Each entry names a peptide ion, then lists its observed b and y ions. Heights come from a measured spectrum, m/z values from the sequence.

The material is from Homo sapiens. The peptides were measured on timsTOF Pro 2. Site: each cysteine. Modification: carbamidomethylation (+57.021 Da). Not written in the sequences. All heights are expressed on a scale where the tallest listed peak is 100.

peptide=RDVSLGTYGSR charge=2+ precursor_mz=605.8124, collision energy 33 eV
571.32 94 b5
729.39 83 b7
892.45 35 b8
939.49 100 y9
949.47 44 b9
1036.51 38 b10

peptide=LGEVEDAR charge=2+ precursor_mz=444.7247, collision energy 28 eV
246.16 100 y2
361.18 77 y3
528.27 44 b5
589.29 31 y5
718.34 36 y6
775.36 53 y7

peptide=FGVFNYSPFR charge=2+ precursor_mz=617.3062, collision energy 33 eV
304.17 100 b3
419.24 70 y3
451.23 50 b4
506.27 48 y4
565.28 55 b5
669.34 43 y5
783.38 98 y6
930.45 52 y7
1086.54 23 y9

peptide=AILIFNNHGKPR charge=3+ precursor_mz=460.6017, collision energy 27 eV
400.27 34 y3
457.29 41 y4
462.26 33 b8²⁺
485.25 55 y8²⁺
541.80 100 y9²⁺
594.35 42 y5
598.34 44 y10²⁺
822.43 41 y7
969.50 27 y8